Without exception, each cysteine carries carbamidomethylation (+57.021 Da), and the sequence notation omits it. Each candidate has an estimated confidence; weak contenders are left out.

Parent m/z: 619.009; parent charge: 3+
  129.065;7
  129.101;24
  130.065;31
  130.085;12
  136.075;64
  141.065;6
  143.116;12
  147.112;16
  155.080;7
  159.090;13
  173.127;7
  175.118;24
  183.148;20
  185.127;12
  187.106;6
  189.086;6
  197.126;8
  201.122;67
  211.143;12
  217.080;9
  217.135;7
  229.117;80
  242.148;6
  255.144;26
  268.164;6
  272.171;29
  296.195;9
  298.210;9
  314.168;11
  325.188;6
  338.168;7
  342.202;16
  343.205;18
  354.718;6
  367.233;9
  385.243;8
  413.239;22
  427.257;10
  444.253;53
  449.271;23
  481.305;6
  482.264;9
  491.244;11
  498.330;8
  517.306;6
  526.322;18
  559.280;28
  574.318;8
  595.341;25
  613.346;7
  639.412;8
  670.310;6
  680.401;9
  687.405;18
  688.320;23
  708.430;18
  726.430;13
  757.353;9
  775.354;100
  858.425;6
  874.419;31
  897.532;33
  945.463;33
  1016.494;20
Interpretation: VELAIISLAAVSEDTAPR
Confidence: 99%
Explained intensity: 60%
Backbone bonds with an ion: 16 of 17
Observed mass: 1854.005 Da
Stretches of unproven order: V1-E2
Explained peaks: 175.118: y1, 185.127: int(LA), 187.106: int(VS), 189.086: int(SE-CO), 201.122: a2, 217.080: int(SE), 229.117: b2, 242.148: int(AAV), 255.144: y2-NH3, 272.171: y2, 298.210: int(LAI), 314.168: int(ELA), 342.202: b3, 343.205: y3, 385.243: a4, 413.239: b4, 444.253: y4, 526.322: b5, 559.280: y5, 639.412: b6, 670.310: y6-H2O, 688.320: y6, 708.430: b7-H2O, 726.430: b7, 757.353: y7-H2O, 775.354: y7, 874.419: y8, 945.463: y9, 1016.494: y10

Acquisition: Organism: Nitrospira moscoviensis. Sample details: run type: fraction series; strain: M-1; genome: NZ_CP011801.1; material: cells; medium: NOB mineral salts medium with nitrite; setting: membrane bioreactor, steady state; extract: soluble protein fraction, high pH reversed-phase fractionated; fraction: high pH fraction 6. The proteins were cleaved with trypsin. Mass spectrometer: Q Exactive.